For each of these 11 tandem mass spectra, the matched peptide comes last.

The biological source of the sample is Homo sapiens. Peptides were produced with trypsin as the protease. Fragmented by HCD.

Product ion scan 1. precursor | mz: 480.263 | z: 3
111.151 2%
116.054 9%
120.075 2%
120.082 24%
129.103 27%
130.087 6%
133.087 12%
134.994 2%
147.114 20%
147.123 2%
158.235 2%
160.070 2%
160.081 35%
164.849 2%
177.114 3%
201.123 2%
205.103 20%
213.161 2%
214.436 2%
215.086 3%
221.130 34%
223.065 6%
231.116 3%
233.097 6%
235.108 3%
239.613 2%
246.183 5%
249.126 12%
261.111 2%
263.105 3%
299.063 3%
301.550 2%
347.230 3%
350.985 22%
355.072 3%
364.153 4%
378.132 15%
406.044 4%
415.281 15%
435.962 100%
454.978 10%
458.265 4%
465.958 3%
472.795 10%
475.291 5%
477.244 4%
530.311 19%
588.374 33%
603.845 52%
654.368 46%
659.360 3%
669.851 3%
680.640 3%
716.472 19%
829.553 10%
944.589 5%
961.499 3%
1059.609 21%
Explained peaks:
| m/z | ion |
|---|---|
| 120.08 | imm(F) |
| 129.10 | y1-H2O |
| 130.09 | y1-NH3 |
| 147.11 | y1 |
| 201.12 | int. TV |
| 205.10 | a2 |
| 215.09 | b2-H2O |
| 221.13 | int. TF-CO |
| 231.12 | int. TF-H2O |
| 233.10 | b2 |
| 235.11 | int. FD-CO |
| 246.18 | y2 |
| 249.13 | int. TF |
| 263.11 | int. FD |
| 347.23 | y3 |
| 364.15 | int. TFD |
| 378.13 | int. FDD |
| 415.28 | y7++ |
| 458.27 | y4-NH3 |
| 472.80 | y8++ |
| 475.29 | y4 |
| 530.31 | y9++ |
| 588.37 | y5 |
| 603.85 | y10++ |
| 654.37 | y11++ |
| 716.47 | y6 |
| 829.55 | y7 |
| 944.59 | y8 |
| 1059.61 | y9 |
Best hit: MTFDDLKIQTVK - confident
Calculated mass: 1437.7538 Da | Share of listed intensity explained: 63% | Protein's organism: Homo sapiens

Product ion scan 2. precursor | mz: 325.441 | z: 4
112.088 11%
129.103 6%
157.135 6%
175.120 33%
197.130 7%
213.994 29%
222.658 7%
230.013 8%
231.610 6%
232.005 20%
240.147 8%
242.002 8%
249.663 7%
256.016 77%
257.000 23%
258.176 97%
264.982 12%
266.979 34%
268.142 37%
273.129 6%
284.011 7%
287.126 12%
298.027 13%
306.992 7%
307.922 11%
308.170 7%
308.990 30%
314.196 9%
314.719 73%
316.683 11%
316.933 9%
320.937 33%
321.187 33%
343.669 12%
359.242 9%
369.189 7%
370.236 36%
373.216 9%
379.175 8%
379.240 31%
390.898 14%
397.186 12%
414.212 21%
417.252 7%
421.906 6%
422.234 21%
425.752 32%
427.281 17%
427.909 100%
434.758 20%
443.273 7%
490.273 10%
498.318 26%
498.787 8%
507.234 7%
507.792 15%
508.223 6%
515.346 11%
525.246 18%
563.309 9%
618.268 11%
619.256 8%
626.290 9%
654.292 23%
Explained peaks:
| m/z | ion |
|---|---|
| 112.09 | imm(R-NH3) |
| 175.12 | y1 |
| 222.66 | y3++ |
| 249.66 | y4-NH3++ |
| 258.18 | y4++ |
| 268.14 | b2-NH3 |
| 314.20 | y2-NH3 |
| 314.72 | y5++ |
| 320.94 | p-H2O++++ |
| 321.19 | p-NH3++++ |
| 370.24 | y6-H2O++ |
| 379.24 | y6++ |
| 390.90 | y9+++ |
| 397.19 | b3-NH3 |
| 414.21 | b3 |
| 427.28 | y3-NH3 |
| 434.76 | y7-NH3++ |
| 443.27 | y7++ |
| 498.32 | y4-NH3 |
| 498.79 | y8-H2O++ |
| 507.79 | y8++ |
| 515.35 | y4 |
| 525.25 | b4-NH3 |
| 654.29 | b5-NH3 |
Best hit: QREQEIALRR - confident
Calculated mass: 1297.7215 Da | Share of listed intensity explained: 49% | Protein's organism: Homo sapiens

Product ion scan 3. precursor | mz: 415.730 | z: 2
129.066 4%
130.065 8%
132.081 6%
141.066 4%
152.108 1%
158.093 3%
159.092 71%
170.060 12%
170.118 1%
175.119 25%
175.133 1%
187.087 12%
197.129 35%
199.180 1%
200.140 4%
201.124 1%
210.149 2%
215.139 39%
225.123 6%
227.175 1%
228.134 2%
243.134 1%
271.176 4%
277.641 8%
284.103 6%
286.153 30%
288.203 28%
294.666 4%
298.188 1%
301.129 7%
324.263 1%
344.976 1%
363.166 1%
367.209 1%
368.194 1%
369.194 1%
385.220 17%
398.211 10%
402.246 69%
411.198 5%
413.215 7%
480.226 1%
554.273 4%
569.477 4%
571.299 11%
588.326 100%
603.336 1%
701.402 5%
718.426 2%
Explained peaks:
| m/z | ion |
|---|---|
| 158.09 | y1-NH3 |
| 159.09 | imm(W) |
| 175.12 | y1 |
| 200.14 | int. NL-CO |
| 215.14 | a2 |
| 225.12 | b2-H2O |
| 228.13 | int. NL |
| 243.13 | b2 |
| 271.18 | y2-NH3 |
| 286.15 | y4-NH3++ |
| 288.20 | y2 |
| 294.67 | y4++ |
| 301.13 | int. WN |
| 385.22 | y3-NH3 |
| 402.25 | y3 |
| 411.20 | b3-H2O |
| 571.30 | y4-NH3 |
| 588.33 | y4 |
Best hit: ELWNLR - confident
Calculated mass: 829.4446 Da | Share of listed intensity explained: 75% | Protein's organism: Homo sapiens

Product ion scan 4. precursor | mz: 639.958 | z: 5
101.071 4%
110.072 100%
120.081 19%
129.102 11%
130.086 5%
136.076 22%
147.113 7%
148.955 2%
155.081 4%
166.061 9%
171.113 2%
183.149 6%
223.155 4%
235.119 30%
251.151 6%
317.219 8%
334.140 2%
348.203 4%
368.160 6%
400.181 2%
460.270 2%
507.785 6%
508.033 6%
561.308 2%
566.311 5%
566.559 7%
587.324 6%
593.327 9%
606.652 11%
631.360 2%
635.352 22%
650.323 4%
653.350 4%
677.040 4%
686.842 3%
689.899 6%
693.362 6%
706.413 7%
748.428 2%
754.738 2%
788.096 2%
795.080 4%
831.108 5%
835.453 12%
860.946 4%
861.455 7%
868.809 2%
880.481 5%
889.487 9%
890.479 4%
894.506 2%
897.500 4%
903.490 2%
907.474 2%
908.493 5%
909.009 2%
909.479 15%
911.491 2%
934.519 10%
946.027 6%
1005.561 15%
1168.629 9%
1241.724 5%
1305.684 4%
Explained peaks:
| m/z | ion |
|---|---|
| 101.07 | imm(Q) |
| 110.07 | imm(H) |
| 120.08 | imm(F) |
| 129.10 | y1-H2O |
| 130.09 | y1-NH3 |
| 136.08 | imm(Y) |
| 147.11 | y1 |
| 155.08 | int. PG |
| 171.11 | int. AV |
| 223.16 | int. HI-CO |
| 235.12 | b2 |
| 251.15 | int. HI |
| 317.22 | y3 |
| 334.14 | int. FEG |
| 348.20 | b3 |
| 400.18 | int. PGSSA |
| 460.27 | b12+++ |
| 593.33 | y5 |
| 606.65 | y17+++ |
| 653.35 | y11++ |
| 689.90 | b12++ |
| 706.41 | y6 |
| 754.74 | b21+++ |
| 835.45 | y7 |
| 860.95 | y16++ |
| 861.46 | y16++ 13C |
| 880.48 | b17-H2O++ |
| 889.49 | b17++ |
| 907.47 | y25+++ |
| 909.48 | y17++ |
| 934.52 | y8 |
| 946.03 | b18++ |
| 1005.56 | y9 |
| 1168.63 | y10 |
| 1241.72 | b11 |
| 1305.68 | y11 |
Best hit: PHIKPLQNLSLHPGSSALHYAVELFEGLK - confident
Calculated mass: 3194.7241 Da | Share of listed intensity explained: 74% | Protein's organism: Homo sapiens

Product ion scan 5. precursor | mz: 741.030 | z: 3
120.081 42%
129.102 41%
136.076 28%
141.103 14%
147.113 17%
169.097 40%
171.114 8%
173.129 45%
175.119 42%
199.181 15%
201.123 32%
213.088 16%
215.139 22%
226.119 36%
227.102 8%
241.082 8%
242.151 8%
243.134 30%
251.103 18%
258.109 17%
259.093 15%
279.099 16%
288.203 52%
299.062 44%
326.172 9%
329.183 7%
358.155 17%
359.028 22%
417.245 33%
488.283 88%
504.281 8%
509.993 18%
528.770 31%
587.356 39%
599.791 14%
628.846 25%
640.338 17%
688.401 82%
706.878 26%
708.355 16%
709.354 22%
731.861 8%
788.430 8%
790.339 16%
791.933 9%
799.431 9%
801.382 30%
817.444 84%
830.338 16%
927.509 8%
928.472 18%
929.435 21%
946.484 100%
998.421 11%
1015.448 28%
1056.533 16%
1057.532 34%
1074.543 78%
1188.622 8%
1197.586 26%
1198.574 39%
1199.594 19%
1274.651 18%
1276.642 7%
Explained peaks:
| m/z | ion |
|---|---|
| 120.08 | imm(F) |
| 171.11 | int. VA |
| 173.13 | int. SI-CO |
| 175.12 | y1 |
| 201.12 | int. SI |
| 215.14 | a2 |
| 241.08 | int. EE-H2O |
| 242.15 | int. IQ |
| 243.13 | b2 |
| 258.11 | int. QE |
| 259.09 | int. EE |
| 288.20 | y2 |
| 329.18 | int. SIQ |
| 417.25 | y3 |
| 488.28 | y4 |
| 528.77 | y9-H2O++ |
| 587.36 | y5 |
| 688.40 | y6 |
| 706.88 | y13-H2O++ |
| 790.34 | b7 |
| 799.43 | y7-H2O |
| 817.44 | y7 |
| 830.34 | b8-NH3 |
| 928.47 | y8-H2O |
| 946.48 | y8 |
| 1015.45 | b10-H2O |
| 1056.53 | y9-H2O |
| 1057.53 | y9-H2O 13C |
| 1074.54 | y9 |
| 1274.65 | y11 |
Best hit: IEDGNNFGVSIQEETVAELR as its M+1 isotope - probable
Calculated mass: 2219.0706 Da | Share of listed intensity explained: 61% | Protein's organism: Homo sapiens

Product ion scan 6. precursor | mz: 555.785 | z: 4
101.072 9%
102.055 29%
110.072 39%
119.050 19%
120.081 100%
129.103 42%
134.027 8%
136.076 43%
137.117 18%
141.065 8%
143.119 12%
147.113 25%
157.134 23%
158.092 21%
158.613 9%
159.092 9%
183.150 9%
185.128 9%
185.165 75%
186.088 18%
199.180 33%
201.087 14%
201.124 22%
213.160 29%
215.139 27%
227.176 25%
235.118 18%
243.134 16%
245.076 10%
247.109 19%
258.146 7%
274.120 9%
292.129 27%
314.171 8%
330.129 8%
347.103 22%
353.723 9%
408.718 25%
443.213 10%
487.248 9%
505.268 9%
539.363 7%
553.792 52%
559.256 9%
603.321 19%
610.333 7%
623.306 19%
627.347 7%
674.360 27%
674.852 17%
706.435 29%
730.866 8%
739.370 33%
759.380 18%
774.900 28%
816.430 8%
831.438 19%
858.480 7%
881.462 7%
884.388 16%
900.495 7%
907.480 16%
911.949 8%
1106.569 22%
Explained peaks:
| m/z | ion |
|---|---|
| 101.07 | imm(Q) |
| 102.06 | imm(E) |
| 110.07 | imm(H) |
| 120.08 | imm(F) |
| 129.10 | y1-H2O |
| 147.11 | y1 |
| 185.17 | a2 |
| 213.16 | b2 |
| 258.15 | y2-NH3 |
| 314.17 | int. LAE |
| 330.13 | int. AEE |
| 347.10 | int. N[Deamidated]AC[Carbamidomethyl] |
| 443.21 | int. LAEE |
| 505.27 | y8++ |
| 553.79 | y9++ |
| 559.26 | b5 |
| 610.33 | y10++ |
| 674.85 | y11++ |
| 730.87 | y12-NH3++ |
| 739.37 | y12++ |
| 759.38 | y6 |
| 774.90 | y13++ |
| 831.44 | y14++ |
| 1106.57 | y9 |
Best hit: LVN[Deamidated]AC[Carbamidomethyl]LAEELPHIHAFEQK - confident
Calculated mass: 2219.1045 Da | Share of listed intensity explained: 49% | Protein's organism: Homo sapiens

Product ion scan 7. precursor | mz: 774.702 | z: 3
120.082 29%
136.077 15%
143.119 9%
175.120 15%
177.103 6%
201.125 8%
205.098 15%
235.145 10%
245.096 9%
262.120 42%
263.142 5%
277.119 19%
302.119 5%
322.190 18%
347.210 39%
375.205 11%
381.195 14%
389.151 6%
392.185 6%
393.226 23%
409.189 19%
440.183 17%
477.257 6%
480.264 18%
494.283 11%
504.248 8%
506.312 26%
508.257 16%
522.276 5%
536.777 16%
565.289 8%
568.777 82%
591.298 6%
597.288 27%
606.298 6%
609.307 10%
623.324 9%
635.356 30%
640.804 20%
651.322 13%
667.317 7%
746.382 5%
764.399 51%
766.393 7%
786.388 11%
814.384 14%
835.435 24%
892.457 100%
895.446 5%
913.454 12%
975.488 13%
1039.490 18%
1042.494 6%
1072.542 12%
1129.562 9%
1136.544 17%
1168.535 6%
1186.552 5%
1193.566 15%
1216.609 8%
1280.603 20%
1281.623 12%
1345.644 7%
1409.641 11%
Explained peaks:
| m/z | ion |
|---|---|
| 120.08 | imm(F) |
| 136.08 | imm(Y) |
| 175.12 | y1 |
| 177.10 | a2 |
| 205.10 | b2 |
| 235.15 | int. YV-CO |
| 245.10 | int. PM[Oxidation] |
| 262.12 | b3 |
| 263.14 | int. YV |
| 277.12 | int. FE |
| 302.12 | int. GPM[Oxidation] |
| 322.19 | y2 |
| 347.21 | a4 |
| 375.21 | b4 |
| 389.15 | int. SGPM[Oxidation] |
| 392.19 | int. EYV |
| 393.23 | y3 |
| 440.18 | int. FEY |
| 494.28 | a5 |
| 506.31 | y4 |
| 522.28 | b5 |
| 536.78 | y10-CH4SO++ |
| 565.29 | y11-CH4SO++ |
| 568.78 | y10++ |
| 597.29 | y11++ |
| 623.32 | a6 |
| 635.36 | y5 |
| 640.80 | y12++ |
| 651.32 | b6 |
| 746.38 | y6-H2O |
| 764.40 | y6 |
| 786.39 | a7 |
| 814.38 | b7 |
| 835.44 | y7 |
| 892.46 | y8 |
| 895.45 | b8-H2O |
| 913.45 | b8 |
| 1039.49 | y9 |
| 1042.49 | b9 |
| 1072.54 | y10-CH4SO |
| 1136.54 | y10 |
| 1168.54 | b11-H2O |
| 1186.55 | b11 |
| 1193.57 | y11 |
| 1216.61 | y12-CH4SO |
| 1280.60 | y12 |
| 1345.64 | y13-CH4SO |
| 1409.64 | y13 |
Best hit: FGGIFEYVESGPM[Oxidation]GAEELAFR - confident
Calculated mass: 2321.0674 Da | Share of listed intensity explained: 84% | Protein's organism: Homo sapiens

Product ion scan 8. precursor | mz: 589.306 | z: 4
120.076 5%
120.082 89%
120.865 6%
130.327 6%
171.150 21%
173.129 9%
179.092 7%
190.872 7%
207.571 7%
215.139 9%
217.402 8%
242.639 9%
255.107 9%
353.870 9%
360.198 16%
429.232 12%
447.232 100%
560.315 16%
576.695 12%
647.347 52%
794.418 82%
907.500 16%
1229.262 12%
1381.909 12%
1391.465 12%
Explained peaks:
| m/z | ion |
|---|---|
| 120.08 | imm(F) |
| 171.15 | a2 |
| 215.14 | int. TL |
| 360.20 | y3 |
| 429.23 | int. VDTL |
| 447.23 | y4 |
| 560.32 | y5 |
| 647.35 | y6 |
| 794.42 | y7 |
| 907.50 | y8 |
Best hit: VVDTLGAGDTFNASVIFSLSQGR - probable
Calculated mass: 2353.1914 Da | Share of listed intensity explained: 76% | Protein's organism: Homo sapiens

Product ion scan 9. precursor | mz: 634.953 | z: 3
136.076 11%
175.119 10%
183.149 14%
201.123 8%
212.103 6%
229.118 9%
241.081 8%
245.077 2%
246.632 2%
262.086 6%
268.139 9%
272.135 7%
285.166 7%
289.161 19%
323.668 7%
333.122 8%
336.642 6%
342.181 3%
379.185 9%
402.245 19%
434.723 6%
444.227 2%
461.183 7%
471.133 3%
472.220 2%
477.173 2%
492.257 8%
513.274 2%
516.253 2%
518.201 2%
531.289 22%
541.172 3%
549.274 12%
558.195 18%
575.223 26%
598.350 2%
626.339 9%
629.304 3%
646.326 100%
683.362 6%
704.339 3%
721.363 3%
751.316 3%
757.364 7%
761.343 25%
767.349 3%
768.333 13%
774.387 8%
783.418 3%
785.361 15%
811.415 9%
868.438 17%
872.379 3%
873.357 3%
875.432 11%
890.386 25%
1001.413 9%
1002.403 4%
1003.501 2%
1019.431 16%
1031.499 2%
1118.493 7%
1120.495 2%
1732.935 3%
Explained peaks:
| m/z | ion |
|---|---|
| 175.12 | y1 |
| 201.12 | int. VE-CO |
| 212.10 | int. GGP |
| 229.12 | int. VE |
| 245.08 | int. ED |
| 262.09 | b2 |
| 272.14 | y2-NH3 |
| 289.16 | y2 |
| 333.12 | b3 |
| 402.25 | y3 |
| 461.18 | b4 |
| 513.27 | y4-H2O |
| 518.20 | b5 |
| 531.29 | y4 |
| 558.20 | b6-NH3 |
| 575.22 | b6 |
| 721.36 | b8-CH4SO |
| 757.36 | a8 |
| 761.34 | y6 |
| 767.35 | b8-H2O |
| 768.33 | b8-NH3 |
| 785.36 | b8 |
| 872.38 | y7-H2O |
| 873.36 | y7-NH3 |
| 890.39 | y7 |
| 1001.41 | y8-H2O |
| 1002.40 | y8-NH3 |
| 1019.43 | y8 |
| 1118.49 | y9 |
Best hit: M[Oxidation]NAQGGPIVEEDDEINR - confident
Calculated mass: 1901.8425 Da | Share of listed intensity explained: 50% | Protein's organism: Homo sapiens

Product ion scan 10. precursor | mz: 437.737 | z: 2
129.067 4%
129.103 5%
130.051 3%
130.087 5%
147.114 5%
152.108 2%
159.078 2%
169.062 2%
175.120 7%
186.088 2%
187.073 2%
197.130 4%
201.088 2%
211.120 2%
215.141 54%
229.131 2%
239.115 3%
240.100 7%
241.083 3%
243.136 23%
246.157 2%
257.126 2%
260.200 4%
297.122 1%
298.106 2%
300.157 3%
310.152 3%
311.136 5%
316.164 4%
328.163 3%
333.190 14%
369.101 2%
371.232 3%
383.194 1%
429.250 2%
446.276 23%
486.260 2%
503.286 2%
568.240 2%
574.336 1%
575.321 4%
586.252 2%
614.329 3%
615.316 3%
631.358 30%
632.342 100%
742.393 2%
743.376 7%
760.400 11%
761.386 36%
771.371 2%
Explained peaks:
| m/z | ion |
|---|---|
| 159.08 | int. SA |
| 169.06 | int. EG-H2O |
| 175.12 | y1 |
| 187.07 | int. EG |
| 215.14 | a2 |
| 229.13 | y2-NH3 |
| 243.14 | b2 |
| 246.16 | y2 |
| 300.16 | b3 |
| 316.16 | y3-NH3 |
| 333.19 | y3 |
| 429.25 | y4-NH3 |
| 446.28 | y4 |
| 575.32 | y5 |
| 614.33 | y6-H2O |
| 615.32 | y6-NH3 |
| 632.34 | y6 |
| 743.38 | y7-H2O |
| 761.39 | y7 |
Best hit: LEGQ[Deamidated]ISAR - confident
Calculated mass: 873.4556 Da | Share of listed intensity explained: 70% | Protein's organism: Homo sapiens

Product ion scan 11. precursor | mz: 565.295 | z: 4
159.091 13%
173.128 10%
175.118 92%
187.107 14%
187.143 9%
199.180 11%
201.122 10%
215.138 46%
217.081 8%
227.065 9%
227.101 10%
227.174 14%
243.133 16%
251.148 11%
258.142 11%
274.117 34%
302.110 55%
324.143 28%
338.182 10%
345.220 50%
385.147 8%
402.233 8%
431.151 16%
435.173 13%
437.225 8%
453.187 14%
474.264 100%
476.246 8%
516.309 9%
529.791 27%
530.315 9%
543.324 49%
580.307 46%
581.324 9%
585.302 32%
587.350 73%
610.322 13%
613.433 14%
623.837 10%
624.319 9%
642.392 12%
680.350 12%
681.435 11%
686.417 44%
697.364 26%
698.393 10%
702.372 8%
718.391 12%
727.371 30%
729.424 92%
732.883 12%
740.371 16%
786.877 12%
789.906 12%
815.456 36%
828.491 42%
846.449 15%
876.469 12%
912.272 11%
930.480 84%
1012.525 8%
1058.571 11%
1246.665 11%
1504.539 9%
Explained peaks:
| m/z | ion |
|---|---|
| 159.09 | imm(W) |
| 175.12 | y1 |
| 215.14 | a2 |
| 243.13 | b2 |
| 251.15 | int. HL |
| 324.14 | int. WH |
| 345.22 | y3 |
| 435.17 | int. EWH-H2O |
| 437.23 | int. WHL |
| 453.19 | int. EWH |
| 474.26 | y4 |
| 529.79 | y9++ |
| 580.31 | y10++ |
| 587.35 | y5 |
| 610.32 | y16+++ |
| 623.84 | y11++ |
| 686.42 | y6 |
| 697.36 | y12++ |
| 732.88 | y13++ |
| 789.91 | y14++ |
| 815.46 | y7 |
| 846.45 | y15++ |
| 930.48 | y8 |
| 1058.57 | y9 |
| 1246.67 | y11 |
Best hit: IEWHLNAFSTKDEVIEAVR as its M+1 isotope - probable
Calculated mass: 2256.1539 Da | Share of listed intensity explained: 55% | Protein's organism: Homo sapiens